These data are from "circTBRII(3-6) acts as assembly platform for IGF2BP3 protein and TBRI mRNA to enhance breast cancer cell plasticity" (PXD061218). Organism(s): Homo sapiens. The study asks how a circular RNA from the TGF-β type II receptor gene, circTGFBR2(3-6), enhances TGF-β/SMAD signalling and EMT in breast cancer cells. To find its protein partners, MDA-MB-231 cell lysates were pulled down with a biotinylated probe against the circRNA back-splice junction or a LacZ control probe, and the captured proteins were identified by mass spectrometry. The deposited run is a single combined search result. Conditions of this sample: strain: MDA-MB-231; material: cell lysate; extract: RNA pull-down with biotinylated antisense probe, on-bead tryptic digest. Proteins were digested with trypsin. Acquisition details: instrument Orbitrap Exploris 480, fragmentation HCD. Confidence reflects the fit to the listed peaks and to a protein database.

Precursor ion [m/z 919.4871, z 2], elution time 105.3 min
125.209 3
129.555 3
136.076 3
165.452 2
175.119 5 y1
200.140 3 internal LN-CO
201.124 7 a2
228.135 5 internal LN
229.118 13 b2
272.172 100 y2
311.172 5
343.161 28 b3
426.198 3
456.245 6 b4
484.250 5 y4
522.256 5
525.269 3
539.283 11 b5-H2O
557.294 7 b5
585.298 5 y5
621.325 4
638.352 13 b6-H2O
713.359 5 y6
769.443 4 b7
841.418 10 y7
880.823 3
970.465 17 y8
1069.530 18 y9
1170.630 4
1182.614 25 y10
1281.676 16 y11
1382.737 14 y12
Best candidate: DLNLTVLVEQQTPDPR (near certain)
PTMs: none
Formula: C79H132N22O28
Calculated monoisotopic mass: 1836.9581 Da
Precursor mass error: +0.8 ppm
Backbone bonds with an ion: 13 of 15
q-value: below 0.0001
Protein match: DNA topoisomerase 3-alpha (TOP3A, Q13472)
Residues: 373-388
Neutral mass: 1836.960 Da